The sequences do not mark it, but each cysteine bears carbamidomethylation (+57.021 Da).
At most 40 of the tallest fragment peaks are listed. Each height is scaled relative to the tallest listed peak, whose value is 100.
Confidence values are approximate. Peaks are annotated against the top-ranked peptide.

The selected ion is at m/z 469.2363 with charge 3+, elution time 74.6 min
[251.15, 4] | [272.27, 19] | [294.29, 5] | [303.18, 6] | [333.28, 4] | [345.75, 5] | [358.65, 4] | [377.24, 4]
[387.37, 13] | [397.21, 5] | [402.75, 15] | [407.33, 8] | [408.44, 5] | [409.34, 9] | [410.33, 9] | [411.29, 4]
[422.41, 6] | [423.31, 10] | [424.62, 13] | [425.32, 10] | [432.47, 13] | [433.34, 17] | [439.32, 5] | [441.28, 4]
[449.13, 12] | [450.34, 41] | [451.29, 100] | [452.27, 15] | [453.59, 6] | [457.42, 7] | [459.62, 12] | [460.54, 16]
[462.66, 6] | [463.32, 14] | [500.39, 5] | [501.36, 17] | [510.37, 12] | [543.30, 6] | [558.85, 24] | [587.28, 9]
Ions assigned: 272.27 y2, 463.32 prec-H2O 3+, 387.37 y3, 432.47 y7 2+, 510.37 b9 2+, 410.33 b7 2+, 587.28 y5, 543.30 b5, 500.39 y4
Best candidate: ITDNVFESLDPR
P(correct): 90%
Other candidates: n/a
Modified residues: none
Error: -1.0 ppm
Share of listed intensity explained: 20%
Cleavages seen: 5 of 11
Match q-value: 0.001
Protein: DNA-directed RNA polymerase subunit beta' (rpoC, O51349)
Protein's organism: Borreliella burgdorferi
Observed mass: 1404.687 Da
Residues whose order the peaks leave open: I1-V5, F6-E7, P11-R12

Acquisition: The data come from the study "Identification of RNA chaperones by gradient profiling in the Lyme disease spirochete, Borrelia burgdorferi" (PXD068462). Species: Borreliella burgdorferi. Sample details: run type: fraction series; strain: B31-5A4; material: cell lysate; medium: BSK-II medium; extract: glycerol gradient 10-40% fraction; fraction: fraction 5. Peptides were generated by digestion with trypsin. Spectra were recorded on LTQ Orbitrap Velos using CID fragmentation. The fragment scans are low resolution (about ±0.5 m/z).